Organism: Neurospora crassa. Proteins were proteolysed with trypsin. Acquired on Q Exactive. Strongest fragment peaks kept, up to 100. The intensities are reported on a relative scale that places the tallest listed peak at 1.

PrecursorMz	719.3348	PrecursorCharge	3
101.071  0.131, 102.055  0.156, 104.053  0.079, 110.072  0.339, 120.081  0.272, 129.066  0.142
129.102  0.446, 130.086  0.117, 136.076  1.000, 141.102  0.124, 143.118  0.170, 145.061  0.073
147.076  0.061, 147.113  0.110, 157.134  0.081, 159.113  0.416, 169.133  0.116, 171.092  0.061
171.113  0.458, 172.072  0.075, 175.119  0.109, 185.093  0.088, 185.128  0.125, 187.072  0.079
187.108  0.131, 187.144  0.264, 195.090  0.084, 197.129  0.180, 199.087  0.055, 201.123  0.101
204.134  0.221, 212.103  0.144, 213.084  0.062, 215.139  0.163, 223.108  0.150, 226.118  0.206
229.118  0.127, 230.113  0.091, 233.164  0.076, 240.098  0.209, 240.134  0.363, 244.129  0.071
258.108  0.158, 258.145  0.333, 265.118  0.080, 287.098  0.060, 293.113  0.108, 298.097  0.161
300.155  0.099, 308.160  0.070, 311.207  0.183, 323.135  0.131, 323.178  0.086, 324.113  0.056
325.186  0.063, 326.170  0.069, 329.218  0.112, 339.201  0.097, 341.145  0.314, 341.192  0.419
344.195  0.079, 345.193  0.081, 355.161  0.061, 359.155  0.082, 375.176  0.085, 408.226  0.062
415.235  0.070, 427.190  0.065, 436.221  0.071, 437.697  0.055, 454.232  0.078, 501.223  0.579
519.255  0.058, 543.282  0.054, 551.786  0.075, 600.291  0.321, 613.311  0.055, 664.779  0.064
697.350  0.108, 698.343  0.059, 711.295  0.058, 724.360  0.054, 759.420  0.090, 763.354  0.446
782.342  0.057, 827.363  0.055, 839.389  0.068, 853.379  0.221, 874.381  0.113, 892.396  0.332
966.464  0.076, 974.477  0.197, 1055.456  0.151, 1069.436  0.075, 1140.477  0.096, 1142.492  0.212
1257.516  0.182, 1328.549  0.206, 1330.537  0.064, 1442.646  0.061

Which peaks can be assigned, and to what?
[(147.113, "y1"), (204.134, "y2"), (341.192, "y3"), (501.223, "y4"), (600.291, "y5"), (763.354, "y6"), (892.396, "y7"), (1055.456, "y8"), (1142.492, "y9"), (1257.516, "y10"), (1328.549, "y11"), (664.779, "y11++"), (171.113, "b2"), (258.145, "b3"), (129.102, "y1-H2O"), (130.086, "y1-NH3"), (187.108, "y2-NH3"), (874.381, "y7-H2O"), (437.697, "y7-H2O++"), (827.363, "y14-NH3++"), (240.134, "b3-H2O"), (339.201, "b4-H2O"), (697.350, "b7-H2O"), (143.118, "a2"), (145.061, "internal GS"), (157.134, "internal LA-CO"), (185.128, "internal LA"), (187.072, "internal AD"), (187.144, "internal TL-CO"), (197.129, "internal TL-H2O"), (201.123, "internal VE-CO"), (212.103, "internal QT-H2O"), (215.139, "internal TL"), (226.118, "internal GSV-H2O"), (229.118, "internal VE"), (230.113, "internal QT"), (240.098, "internal EQ-H2O"), (244.129, "internal GSV"), (258.108, "internal EQ"), (265.118, "internal YE-CO"), (293.113, "internal YE"), (298.097, "internal C[Carbamidomethyl]H"), (300.155, "internal LAD"), (341.145, "internal EQT-H2O"), (359.155, "internal EQT"), (101.071, "imm. Q"), (102.055, "imm. E"), (110.072, "imm. H"), (136.076, "imm. Y")]

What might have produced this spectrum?
1) LGSVEQTLADSYEYVC[Carbamidomethyl]HGK | 99%